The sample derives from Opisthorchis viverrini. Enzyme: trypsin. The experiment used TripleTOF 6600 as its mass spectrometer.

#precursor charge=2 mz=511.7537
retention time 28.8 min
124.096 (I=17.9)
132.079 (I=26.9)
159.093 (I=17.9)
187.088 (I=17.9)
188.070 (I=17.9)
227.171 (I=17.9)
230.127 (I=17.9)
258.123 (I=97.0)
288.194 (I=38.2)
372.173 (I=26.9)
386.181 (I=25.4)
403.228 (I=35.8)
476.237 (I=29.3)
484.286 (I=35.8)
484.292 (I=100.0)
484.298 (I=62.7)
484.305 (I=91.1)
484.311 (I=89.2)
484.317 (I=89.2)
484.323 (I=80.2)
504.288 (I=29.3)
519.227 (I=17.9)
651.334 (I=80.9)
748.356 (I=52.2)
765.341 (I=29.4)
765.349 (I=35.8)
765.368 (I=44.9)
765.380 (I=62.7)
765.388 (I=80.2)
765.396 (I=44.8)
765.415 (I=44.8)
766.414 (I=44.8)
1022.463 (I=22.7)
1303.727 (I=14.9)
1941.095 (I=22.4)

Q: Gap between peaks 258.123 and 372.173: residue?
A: Measured gap 114.050 versus residue mass 114.043: a match to asparagine (N).

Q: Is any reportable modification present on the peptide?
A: No reportable modification.

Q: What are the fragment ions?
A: 403.228 [y3 +DLR], 651.334 [y5 +FT], 765.388 [y6 +N], 476.237 [y7^2+ +W], 258.123 [b2 +AW], 372.173 [b3 +N], 519.227 [b4 +F], 748.356 [y6-NH3], 230.127 [a2], 159.093 [imm W]

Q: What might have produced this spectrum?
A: AWNFTDLR - 98%

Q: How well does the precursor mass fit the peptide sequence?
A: The mass error is -5.2 ppm, as the calculated m/z is 511.7563.

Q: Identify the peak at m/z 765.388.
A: m/z 765.388 is due to y6, that is, the last 6 residues (NFTDLR), charge 1+.

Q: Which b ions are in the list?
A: b2, b3 and b4.

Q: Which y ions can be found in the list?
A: y3, y5, y6 and y7.